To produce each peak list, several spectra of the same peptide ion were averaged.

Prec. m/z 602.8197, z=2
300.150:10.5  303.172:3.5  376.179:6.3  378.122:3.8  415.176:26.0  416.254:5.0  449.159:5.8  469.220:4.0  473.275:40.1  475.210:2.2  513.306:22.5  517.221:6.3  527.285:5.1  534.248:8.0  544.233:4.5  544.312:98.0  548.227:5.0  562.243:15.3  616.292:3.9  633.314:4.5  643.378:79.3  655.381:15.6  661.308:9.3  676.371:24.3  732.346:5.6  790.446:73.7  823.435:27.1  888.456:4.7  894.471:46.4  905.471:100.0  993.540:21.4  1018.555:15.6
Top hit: DALDFVAGLQR 99%
Calculated mass: 1203.6248 Da; Matched intensity: 73%; Source protein: Malate synthase, glyoxysomal (LIP, P49081); Protein's organism: Zea mays; Residues the ladder does not order: D1-A2, Q10-R11
Assignments: {"y8": 905.47, "y5": 544.31, "y6": 643.38, "y7": 790.45, "y4": 473.28, "b4": 415.18, "y9": 1018.56, "b5": 562.24, "b3": 300.15, "b6": 661.31, "a5": 534.25, "int(LDF)": 376.18, "b7": 732.35, "y5-NH3": 527.29, "y3": 416.25, "a6": 633.31, "b5-H2O": 544.23, "y2": 303.17}

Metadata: This sample is of Zea mays origin. The spectra were recorded with CID fragmentation.